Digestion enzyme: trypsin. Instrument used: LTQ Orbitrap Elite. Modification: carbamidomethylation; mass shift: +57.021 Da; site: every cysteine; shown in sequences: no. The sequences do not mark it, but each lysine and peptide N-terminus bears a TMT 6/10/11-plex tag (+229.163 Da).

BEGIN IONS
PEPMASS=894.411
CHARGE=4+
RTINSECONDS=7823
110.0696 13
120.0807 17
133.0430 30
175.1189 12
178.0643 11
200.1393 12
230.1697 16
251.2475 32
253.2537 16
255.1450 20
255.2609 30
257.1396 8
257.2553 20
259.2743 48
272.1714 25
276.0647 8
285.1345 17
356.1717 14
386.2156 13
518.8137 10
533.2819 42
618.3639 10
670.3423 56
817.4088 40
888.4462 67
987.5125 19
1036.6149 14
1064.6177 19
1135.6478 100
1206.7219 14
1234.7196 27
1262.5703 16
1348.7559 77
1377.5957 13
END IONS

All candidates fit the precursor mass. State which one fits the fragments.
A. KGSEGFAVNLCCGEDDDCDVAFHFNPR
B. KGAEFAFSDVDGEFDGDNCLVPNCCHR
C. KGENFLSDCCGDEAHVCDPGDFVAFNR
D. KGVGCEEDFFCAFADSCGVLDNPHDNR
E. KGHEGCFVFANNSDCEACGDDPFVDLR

A; KGSEGFAVNLCCGEDDDCDVAFHFNPR. The matched b and y ions number 14 for A, 1 for B, 2 for C, 1 for D and 1 for E.

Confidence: 0.99
Peak labels: 175.1189: y1, 272.1714: y2, 386.2156: y3, 533.2819: y4, 670.3423: y5, 817.4088: y6, 888.4462: y7, 987.5125: y8, 1262.5703: y10, 1377.5957: y11, 1064.6177: b6, 1135.6478: b7, 1234.7196: b8, 1348.7559: b9, 255.1450: y2-NH3, 1036.6149: a6, 1206.7219: a8, 257.1396: int(FH-CO), 276.0647: int(DC), 285.1345: int(FH), 356.1717: int(AFH), 110.0696: immonium H, 120.0807: immonium F, 133.0430: immonium C(cam), 230.1697: whole tag